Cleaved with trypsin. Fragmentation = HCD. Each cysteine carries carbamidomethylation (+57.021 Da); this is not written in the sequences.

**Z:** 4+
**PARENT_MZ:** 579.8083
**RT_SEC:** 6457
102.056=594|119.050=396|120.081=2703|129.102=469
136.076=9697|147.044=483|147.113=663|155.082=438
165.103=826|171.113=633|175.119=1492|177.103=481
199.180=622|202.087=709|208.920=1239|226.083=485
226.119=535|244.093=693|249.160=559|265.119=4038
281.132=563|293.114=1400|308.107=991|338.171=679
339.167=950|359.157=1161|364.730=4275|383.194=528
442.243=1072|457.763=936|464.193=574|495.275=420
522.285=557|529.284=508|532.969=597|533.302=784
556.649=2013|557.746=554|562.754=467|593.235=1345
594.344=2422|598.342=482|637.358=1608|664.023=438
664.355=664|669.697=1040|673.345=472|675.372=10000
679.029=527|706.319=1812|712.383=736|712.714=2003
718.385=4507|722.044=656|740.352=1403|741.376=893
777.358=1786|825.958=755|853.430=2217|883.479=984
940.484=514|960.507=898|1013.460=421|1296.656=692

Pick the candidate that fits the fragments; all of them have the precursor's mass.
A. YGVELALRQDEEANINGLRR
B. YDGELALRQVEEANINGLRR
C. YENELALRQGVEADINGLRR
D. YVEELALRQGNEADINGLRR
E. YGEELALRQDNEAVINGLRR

Option: C; peptide: YENELALRQGVEADINGLRR. Counting the matched b and y ions gives 3 for A, 4 for B, 13 for C, 5 for D and 3 for E.

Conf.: 99%
Fragment annotation:
ion	m/z
y1	175.119
y6++	364.730
y8++	457.763
y9++	522.285
y12++	664.355
y13+++	495.275
y14+++	532.969
y15+++	556.649
y16+++	594.344
y17+++	637.358
y18+++	675.372
y19+++	718.385
b2	293.114
y5-NH3	598.342
y15-NH3++	825.958
a2	265.119
int(GL)	171.113
int(EN-H2O)	226.083
int(EN)	244.093
E immonium	102.056
Y immonium	136.076
y14+++ 13C	533.302